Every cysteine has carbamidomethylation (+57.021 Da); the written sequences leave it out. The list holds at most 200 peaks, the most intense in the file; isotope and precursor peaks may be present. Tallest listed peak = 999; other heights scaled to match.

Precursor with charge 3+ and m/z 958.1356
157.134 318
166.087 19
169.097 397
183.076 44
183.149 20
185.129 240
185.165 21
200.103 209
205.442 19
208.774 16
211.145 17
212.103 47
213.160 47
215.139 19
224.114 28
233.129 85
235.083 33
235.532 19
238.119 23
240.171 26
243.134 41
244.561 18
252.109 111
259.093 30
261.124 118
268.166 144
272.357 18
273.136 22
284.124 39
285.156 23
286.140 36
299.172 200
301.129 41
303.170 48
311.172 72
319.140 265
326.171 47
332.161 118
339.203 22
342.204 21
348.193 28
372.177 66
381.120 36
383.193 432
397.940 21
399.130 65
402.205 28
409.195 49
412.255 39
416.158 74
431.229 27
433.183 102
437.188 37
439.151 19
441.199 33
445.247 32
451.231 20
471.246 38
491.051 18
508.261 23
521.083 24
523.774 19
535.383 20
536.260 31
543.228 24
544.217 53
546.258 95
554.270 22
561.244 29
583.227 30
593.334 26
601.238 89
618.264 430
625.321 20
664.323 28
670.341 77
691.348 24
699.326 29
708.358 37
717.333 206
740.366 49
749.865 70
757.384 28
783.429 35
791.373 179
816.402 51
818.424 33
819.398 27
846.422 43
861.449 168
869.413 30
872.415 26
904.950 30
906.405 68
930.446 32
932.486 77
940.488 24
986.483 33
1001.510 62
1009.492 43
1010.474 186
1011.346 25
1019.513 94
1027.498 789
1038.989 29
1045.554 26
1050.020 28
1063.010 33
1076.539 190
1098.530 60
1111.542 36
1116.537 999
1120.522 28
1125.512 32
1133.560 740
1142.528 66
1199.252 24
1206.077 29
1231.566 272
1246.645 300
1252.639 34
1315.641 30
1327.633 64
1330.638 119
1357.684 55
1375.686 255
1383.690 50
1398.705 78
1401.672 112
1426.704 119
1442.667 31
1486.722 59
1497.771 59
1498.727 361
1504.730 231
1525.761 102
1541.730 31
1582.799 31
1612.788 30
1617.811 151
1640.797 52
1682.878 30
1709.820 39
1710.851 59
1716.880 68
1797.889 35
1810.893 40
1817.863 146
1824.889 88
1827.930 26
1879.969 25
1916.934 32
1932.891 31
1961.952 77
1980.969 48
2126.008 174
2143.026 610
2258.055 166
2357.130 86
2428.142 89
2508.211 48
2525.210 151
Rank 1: AIYPAVDPLDSTSRIMDPNVVGQNHY (prob. 0.99)
PTMs: none
Error: -0.4 ppm
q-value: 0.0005
Protein match: ATP synthase subunit beta, mitochondrial (atp-2, P46561)
Order taken from the database: A1-I2, P8-L9, S11-M16, H25-Y26
Fragment annotation:
ion	m/z
y2	319.140
y3	433.183
y4	561.244
y5	618.264
y6	717.333
y7	816.402
y8	930.446
y9	1027.498
y10	1142.528
y16	1817.863
y17	1932.891
y19	2143.026
y20	2258.055
y21	2357.130
y22	2428.142
y23	2525.210
b2	185.129
b3	348.193
b4	445.247
y2-H2O	301.129
y3-NH3	416.158
y4-H2O	543.228
y4-NH3	544.217
y5-NH3	601.238
y9-NH3	1010.474
y19-NH3	2126.008
y19-H2O^2+	1063.010
y20-H2O^2+	1120.522
y22-NH3^2+	1206.077
a2	157.134
internal-PAV	268.166
internal-VGQ	285.156
internal-AVD	286.140
internal-PNV	311.172
internal-DPL	326.171
internal-YPA	332.161
internal-PAVD	383.193
internal-YPAV	431.229
internal-GQNH	437.188
internal-DPLD	441.199
internal-PAVDPL	593.334

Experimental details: The biological material was derived from Caenorhabditis elegans. Conditions of this sample: strain: syp-4::ha(ie29); gfp::cosa-1(meIs8); genotype: HA-tagged SYP-4, GFP-tagged COSA-1; material: meiotic nuclei from germline; time: young adult (48 hours after L1); medium: peptone-enriched nematode growth medium with E. coli OP50; treatment: bait: anti-HA antibody (SYP-4::HA); extract: anti-HA immunoprecipitation, in-gel digestion. Proteolysis was carried out with chymotrypsin.